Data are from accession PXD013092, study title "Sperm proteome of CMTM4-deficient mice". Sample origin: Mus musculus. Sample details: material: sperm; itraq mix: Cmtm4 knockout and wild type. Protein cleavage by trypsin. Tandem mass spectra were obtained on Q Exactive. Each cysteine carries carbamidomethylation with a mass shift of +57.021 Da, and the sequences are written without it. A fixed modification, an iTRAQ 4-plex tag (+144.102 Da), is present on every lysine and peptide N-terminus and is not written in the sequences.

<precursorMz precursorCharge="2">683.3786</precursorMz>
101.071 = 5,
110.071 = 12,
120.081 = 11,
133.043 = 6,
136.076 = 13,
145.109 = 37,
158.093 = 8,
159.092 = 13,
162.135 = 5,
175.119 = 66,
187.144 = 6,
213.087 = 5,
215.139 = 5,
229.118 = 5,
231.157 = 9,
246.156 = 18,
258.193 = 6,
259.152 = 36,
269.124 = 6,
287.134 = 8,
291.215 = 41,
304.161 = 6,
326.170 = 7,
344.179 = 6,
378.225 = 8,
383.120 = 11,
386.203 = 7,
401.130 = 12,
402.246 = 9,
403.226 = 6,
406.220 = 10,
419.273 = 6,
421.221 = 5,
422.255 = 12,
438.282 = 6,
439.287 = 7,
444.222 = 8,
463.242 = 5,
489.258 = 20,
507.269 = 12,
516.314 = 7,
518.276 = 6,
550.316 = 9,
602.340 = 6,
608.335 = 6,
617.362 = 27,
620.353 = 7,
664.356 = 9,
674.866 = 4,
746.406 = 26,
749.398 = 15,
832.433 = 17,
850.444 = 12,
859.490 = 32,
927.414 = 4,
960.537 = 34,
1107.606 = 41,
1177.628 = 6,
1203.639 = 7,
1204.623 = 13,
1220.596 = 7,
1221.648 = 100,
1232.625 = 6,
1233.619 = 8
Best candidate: NFTLETIVER (very high)
Elemental formula: C58[13C]3H100N15[15N]O19
Calculated mass: 1364.7422 Da
Mass error: +0.4 ppm
Matched intensity: 56%
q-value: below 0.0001
From protein: E3 ubiquitin-protein ligase Trim36 (Trim36, Q80WG7)
Position in protein: 135-144
Annotated peaks:
- Imm-F, 120.081
- tag ion, 145.109
- y(1)-NH3, 158.093
- y(1), 175.119
- TL-CO internal, 187.144
- TL internal, 215.139
- VE internal, 229.118
- a(1), 231.157
- b(1), 259.152
- y(2)-NH3, 287.134
- y(2), 304.161
- TLE-H2O internal, 326.170
- TLE internal, 344.179
- a(2), 378.225
- y(3)-NH3, 386.203
- y(3), 403.226
- b(2), 406.220
- b(3)-H2O, 489.258
- b(3), 507.269
- y(4), 516.314
- b(4)-H2O, 602.340
- y(5), 617.362
- b(4), 620.353
- precursor-NH3^2+, 674.866
- y(6), 746.406
- b(5), 749.398
- b(6)-H2O, 832.433
- b(6), 850.444
- y(7), 859.490
- y(8), 960.537
- y(9), 1107.606